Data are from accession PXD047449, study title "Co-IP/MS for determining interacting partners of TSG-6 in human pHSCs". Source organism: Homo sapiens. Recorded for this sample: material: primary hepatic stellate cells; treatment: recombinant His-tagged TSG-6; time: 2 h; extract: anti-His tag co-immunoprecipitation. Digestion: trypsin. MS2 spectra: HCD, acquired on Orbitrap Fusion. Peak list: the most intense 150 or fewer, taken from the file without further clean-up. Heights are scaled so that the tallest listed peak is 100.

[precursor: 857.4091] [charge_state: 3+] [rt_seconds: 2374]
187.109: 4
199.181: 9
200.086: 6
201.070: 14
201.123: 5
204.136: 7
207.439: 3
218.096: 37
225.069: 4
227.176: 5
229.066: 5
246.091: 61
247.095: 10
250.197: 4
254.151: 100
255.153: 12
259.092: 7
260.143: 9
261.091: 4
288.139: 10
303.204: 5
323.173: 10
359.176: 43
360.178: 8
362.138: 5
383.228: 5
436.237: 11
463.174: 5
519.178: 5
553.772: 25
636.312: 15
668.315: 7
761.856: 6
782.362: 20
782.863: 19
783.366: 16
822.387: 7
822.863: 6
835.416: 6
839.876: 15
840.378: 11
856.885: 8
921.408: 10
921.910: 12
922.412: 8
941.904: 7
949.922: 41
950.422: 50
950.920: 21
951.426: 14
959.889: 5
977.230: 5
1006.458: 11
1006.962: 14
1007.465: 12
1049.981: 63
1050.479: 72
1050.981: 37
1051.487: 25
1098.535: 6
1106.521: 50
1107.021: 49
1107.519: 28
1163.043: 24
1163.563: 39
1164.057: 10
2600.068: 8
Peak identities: 436.237 -> y3 | 636.312 -> y5 | 822.387 -> y7 | 1106.521 -> y9 | 553.772 -> y9²⁺ | 668.315 -> y11²⁺ | 782.362 -> y13²⁺ | 839.876 -> y14²⁺ | 921.408 -> y15²⁺ | 949.922 -> y16²⁺ | 1006.458 -> y17²⁺ | 1049.981 -> y18²⁺ | 1163.043 -> y20²⁺ | 246.091 -> b2 | 359.176 -> b3 | 218.096 -> a2 | 199.181 -> int LI-CO | 201.123 -> int IS | 227.176 -> int LI | 260.143 -> int C(pam)L-CO | 288.139 -> int C(pam)L | 247.095 -> b2 M+1 | 360.178 -> b3 M+1 | 782.863 -> y13²⁺ M+1 | 783.366 -> y13²⁺ M+2 | 840.378 -> y14²⁺ M+1 | 921.910 -> y15²⁺ M+1 | 922.412 -> y15²⁺ M+2 | 950.422 -> y16²⁺ M+1 | 950.920 -> y16²⁺ M+2 | 951.426 -> y16²⁺ M+3 | 1006.962 -> y17²⁺ M+1 | 1007.465 -> y17²⁺ M+2 | 1050.479 -> y18²⁺ M+1 | 1050.981 -> y18²⁺ M+2 | 1051.487 -> y18²⁺ M+3 | 1107.519 -> y9 M+1
Matches:
1. AC(pam)LISLGYDVENDRQGEAEFNR (prob. 99%)
Molecular formula: C108H168N32O39S | Theoretical neutral mass: 2569.1867 Da | Backbone bonds with an ion: 13 of 21 | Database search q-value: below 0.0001 | Neutral mass: 2569.205 Da | Residues the ladder does not order: A1-C2, V10-E11, N12-D13, R14-Q15, G16-E17, A18-E19, F20-R22